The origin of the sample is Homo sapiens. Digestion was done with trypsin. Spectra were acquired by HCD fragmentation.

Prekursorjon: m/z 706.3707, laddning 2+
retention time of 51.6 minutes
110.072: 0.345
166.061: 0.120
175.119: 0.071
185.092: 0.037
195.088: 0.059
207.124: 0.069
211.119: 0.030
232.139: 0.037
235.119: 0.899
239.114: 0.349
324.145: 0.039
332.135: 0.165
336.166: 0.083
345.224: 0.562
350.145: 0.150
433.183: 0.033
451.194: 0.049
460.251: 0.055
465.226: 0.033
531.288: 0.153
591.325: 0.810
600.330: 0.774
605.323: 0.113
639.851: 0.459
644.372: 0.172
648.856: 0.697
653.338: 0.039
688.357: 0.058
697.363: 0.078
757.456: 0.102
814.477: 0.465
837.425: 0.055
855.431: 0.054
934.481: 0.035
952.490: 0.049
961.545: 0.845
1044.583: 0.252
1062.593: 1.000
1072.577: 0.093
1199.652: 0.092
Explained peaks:
- 175.119: y1 +R
- 232.139: y2 +G
- 345.224: y3 +L
- 460.251: y4 +D
- 531.288: y5 +A
- 644.372: y6 +I
- 757.456: y7 +L
- 814.477: y8 +G
- 961.545: y9 +F
- 1062.593: y10 +T
- 1199.652: y11 +H
- 600.330: y11^2+
- 648.856: y12^2+ +P
- 350.145: b3 +DPH
- 451.194: b4 +T
- 952.490: b9
- 1044.583: y10-18
- 591.325: y11-18^2+
- 639.851: y12-18^2+
- 332.135: b3-18
- 433.183: b4-18
- 934.481: b9-18
- 185.092: a2
- 697.363: precursor-18^2+
- 207.124: internal-PH-28
- 211.119: internal-HT-28
- 235.119: internal-PH
- 239.114: internal-HT
- 336.166: internal-PHT
- 653.338: internal-PHTFGL
- 110.072: imm(H)
First choice: DPHTFGLIADLGR [99%]
PTMs: none
Precursor error: +0.9 ppm
Matched intensity: 93%
Protein match: Amyloid-beta A4 precursor protein-binding family B member 3 (APBB3, O95704)
Position in protein: 370-382
Observed mass: 1410.727 Da
Order not fixed by the main ion series: none